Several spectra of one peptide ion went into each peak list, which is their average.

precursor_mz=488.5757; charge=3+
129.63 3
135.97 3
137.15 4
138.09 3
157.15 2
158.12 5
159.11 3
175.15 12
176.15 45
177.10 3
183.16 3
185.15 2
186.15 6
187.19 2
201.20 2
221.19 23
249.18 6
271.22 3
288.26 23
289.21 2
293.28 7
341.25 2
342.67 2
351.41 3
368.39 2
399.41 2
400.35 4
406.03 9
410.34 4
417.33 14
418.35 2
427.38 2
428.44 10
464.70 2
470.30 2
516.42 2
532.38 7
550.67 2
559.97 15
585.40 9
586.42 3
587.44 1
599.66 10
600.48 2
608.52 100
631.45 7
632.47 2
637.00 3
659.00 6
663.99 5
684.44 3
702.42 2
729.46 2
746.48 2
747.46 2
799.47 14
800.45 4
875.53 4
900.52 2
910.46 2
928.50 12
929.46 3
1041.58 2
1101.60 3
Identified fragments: 175.15 is y1 | 288.26 is y2 | 417.33 is y3 | 532.38 is y4 | 631.45 is y5 | 746.48 is y6 | 875.53 is y7 | 516.42 is y8(2+) | 559.97 is y9(2+) | 608.52 is y10(2+) | 406.03 is y10(3+) | 659.00 is y11(2+) | 249.18 is b2 | 157.15 is y1-18 | 158.12 is y1-17 | 271.22 is y2-17 | 1101.60 is y9-17 | 599.66 is y10-18(2+) | 221.19 is a2 | 418.35 is y3+i | 632.47 is y5+i
Possible sequences:
#1 FTPSREDVDELR, 0.99
Calculated monoisotopic mass: 1462.7052 Da; Explained intensity: 57%; Bond coverage: 11 of 11

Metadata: The sample is from Zea mays. Acquired with HCD fragmentation. The fragment scans are low resolution (about ±0.5 m/z).